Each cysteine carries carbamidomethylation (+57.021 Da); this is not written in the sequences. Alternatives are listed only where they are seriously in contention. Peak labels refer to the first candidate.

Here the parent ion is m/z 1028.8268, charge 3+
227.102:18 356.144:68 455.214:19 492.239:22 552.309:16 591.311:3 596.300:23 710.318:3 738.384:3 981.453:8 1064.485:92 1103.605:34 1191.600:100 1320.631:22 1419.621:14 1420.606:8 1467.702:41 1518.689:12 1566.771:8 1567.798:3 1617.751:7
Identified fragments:
| m/z | ion |
|---|---|
| 227.102 | int(PE) |
| 356.144 | int(PEE) |
| 455.214 | int(PEEV) |
| 492.239 | y6 |
| 591.311 | y7 |
| 596.300 | y12^2+ |
| 710.318 | b12^2+ |
| 738.384 | y8 |
| 981.453 | y10 |
| 1064.485 | b9 |
| 1191.600 | y12 |
| 1320.631 | y13 |
| 1419.621 | b12 |
| 1467.702 | y14 |
| 1518.689 | b13 |
| 1566.771 | y15 |
| 1617.751 | b14 |
Peptide call: HFYLSIDGMPEEVVFEPLNEFVGGGSSK (fairly high)
Modified residues: none
Theoretical neutral mass: 3083.4586 Da
Explained intensity: 88%
Bonds covered: 10 of 27

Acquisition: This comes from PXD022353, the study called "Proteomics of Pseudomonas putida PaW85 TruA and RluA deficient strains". Taxon: Pseudomonas putida KT2440. The enzyme used for digestion was trypsin. Spectrometer: LTQ Orbitrap XL.